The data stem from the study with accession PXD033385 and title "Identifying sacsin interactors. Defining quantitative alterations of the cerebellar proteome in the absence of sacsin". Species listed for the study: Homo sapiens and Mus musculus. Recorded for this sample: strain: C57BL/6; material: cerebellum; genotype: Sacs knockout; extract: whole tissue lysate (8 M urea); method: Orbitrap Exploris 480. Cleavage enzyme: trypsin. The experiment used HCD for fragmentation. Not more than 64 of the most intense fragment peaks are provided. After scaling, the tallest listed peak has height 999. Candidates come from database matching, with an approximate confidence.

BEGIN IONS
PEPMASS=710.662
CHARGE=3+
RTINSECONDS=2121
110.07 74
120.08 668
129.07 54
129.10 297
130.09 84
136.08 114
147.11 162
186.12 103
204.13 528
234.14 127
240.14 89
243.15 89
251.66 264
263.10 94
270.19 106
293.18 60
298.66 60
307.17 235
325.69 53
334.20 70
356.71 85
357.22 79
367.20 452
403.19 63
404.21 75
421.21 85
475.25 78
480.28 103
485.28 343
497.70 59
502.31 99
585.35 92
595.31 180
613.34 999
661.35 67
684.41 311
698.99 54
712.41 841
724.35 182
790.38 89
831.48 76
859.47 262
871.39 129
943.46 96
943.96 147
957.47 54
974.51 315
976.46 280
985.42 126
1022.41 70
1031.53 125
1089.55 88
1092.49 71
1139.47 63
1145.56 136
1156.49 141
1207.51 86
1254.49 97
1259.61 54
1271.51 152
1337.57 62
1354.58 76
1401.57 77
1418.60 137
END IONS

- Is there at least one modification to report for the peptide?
  Yes, the following: oxidation on M12.

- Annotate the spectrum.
  120.08 (imm. F), 129.10 (y1-H2O), 130.09 (y1-NH3), 136.08 (imm. Y), 147.11 (y1), 186.12 (y2-H2O), 204.13 (y2), 234.14 (b4-H2O++), 243.15 (b4++), 263.10 (FD internal), 270.19 (b2), 298.66 (b5-NH3++), 307.17 (b5++), 356.71 (b6++), 357.22 (b3), 367.20 (y3), 480.28 (y4), 485.28 (b4), 585.35 (a5), 595.31 (y5), 613.34 (b5), 684.41 (a6), 712.41 (b6), 724.35 (y6), 831.48 (a7), 859.47 (b7), 871.39 (y7), 957.47 (b8-NH3), 974.51 (b8), 985.42 (y8), 1031.53 (b9), 1092.49 (y10-CH4SO), 1139.47 (y10-NH3), 1145.56 (b10), 1156.49 (y10), 1207.51 (y11-CH4SO), 1254.49 (y11-NH3), 1259.61 (b11), 1271.51 (y11), 1401.57 (y12-NH3), 1418.60 (y12)

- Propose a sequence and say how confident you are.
  RISQQVFDGNNM[Oxidation]EDIYGK
Match probability: 90%

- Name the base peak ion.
  Peak at m/z 613.34, assigned b5: the first 5 residues (RISQQ), charge 1+.

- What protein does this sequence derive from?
  Mannose-6-phosphate isomerase (Mpi, Q924M7, Mus musculus), residues 219 to 236.

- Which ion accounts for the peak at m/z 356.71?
  mz=356.71; ion=b6++; description=the first 6 residues (RISQQV), charge 2+